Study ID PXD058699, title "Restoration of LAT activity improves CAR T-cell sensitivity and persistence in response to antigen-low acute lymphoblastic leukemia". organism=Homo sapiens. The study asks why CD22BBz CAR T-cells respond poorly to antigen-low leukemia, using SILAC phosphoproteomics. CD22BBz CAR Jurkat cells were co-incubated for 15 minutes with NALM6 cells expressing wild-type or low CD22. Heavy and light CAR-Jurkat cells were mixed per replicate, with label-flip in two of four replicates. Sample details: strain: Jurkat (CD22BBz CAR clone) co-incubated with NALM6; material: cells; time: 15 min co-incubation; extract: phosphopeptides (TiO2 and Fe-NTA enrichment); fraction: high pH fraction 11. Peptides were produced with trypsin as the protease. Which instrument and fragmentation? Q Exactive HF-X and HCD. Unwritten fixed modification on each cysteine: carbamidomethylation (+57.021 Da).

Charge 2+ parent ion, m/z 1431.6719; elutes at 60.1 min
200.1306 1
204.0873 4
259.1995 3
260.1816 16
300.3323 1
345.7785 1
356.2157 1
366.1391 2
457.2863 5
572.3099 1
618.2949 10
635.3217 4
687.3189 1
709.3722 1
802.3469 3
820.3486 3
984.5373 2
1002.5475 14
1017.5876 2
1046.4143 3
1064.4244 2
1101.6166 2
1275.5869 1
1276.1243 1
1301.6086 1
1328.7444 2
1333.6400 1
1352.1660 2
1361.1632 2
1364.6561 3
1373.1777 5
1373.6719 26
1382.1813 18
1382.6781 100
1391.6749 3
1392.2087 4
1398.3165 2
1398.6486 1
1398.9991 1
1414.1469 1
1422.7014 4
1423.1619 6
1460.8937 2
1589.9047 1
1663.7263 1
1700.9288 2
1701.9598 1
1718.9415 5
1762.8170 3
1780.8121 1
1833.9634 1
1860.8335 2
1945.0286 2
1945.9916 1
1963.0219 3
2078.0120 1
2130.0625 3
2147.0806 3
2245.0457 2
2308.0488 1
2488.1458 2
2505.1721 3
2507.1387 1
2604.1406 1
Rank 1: R(+6.02)PNEDS(+79.97)DEDEEK(+4.03)GAVVPPVHDIYR(+6.02) (almost certain)
PTMs: a heavy SILAC label on R1, phosphorylation on S6, a SILAC label on K12 and a heavy SILAC label on R24
Explained intensity: 62%
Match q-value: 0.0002
Organism: Homo sapiens
Fragment ions:
457.2863	y(3)
572.3099	y(4)
709.3722	y(5)
1002.5475	y(8)
1101.6166	y(9)
1328.7444	y(12)
1589.9047	y(14)
1718.9415	y(15)
1833.9634	y(16)
1963.0219	y(17)
2245.0457	y(19)
260.1816	b(2)
618.2949	b(5)
984.5373	y(8)-18
1700.9288	y(15)-18
1945.9916	y(17)-17
2147.0806	y(19)-98
2505.1721	y(22)-98
1301.6086	y(23)-98^2
356.2157	b(3)-18
687.3189	b(6)-98
802.3469	b(7)-98
1046.4143	b(9)-98
1762.8170	b(16)-98
1382.6781	parent-98^2
1423.1619	parent-17^2